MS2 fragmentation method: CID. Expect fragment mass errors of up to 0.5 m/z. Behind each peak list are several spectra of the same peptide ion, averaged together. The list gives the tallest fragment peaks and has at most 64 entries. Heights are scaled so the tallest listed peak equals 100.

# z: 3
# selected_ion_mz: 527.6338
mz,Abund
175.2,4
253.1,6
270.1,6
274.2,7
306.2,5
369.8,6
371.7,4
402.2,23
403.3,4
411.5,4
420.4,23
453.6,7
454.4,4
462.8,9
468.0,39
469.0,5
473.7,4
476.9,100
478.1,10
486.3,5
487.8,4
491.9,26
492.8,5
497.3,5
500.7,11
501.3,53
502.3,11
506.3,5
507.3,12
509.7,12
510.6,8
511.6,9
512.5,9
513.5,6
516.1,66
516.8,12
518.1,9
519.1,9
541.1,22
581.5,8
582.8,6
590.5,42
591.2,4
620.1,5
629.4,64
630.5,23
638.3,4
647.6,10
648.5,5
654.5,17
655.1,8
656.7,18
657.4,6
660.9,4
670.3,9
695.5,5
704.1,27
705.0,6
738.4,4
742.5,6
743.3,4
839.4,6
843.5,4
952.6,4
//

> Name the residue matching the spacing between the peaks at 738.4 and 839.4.
The two peaks differ by 101.0; this matches threonine (T), residue mass 101.0.

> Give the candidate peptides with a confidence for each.
LRPGGEQTLQVQVR
Posterior probability: 99%

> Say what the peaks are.
y_1 (175.2) | y_2 (274.2) | y_3 (402.2) | y_4 (501.3) | y_5 (629.4) | y_6 (742.5) | y_7 (843.5) | y_8(2+) (486.3) | y_12(2+) (656.7) | b_2 (270.1) | b_7 (738.4) | b_7(2+) (369.8) | b_8 (839.4) | b_8(2+) (420.4) | b_9 (952.6) | b_9(2+) (476.9) | b_10(2+) (541.1) | b_11(2+) (590.5) | b_12(2+) (654.5) | b_13(2+) (704.1) | b_9-H2O(2+) (468.0) | y_3 13C (403.3) | y_4 13C (502.3) | y_5 13C (630.5)

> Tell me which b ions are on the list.
b2, b7, b8, b9, b10, b11, b12 and b13.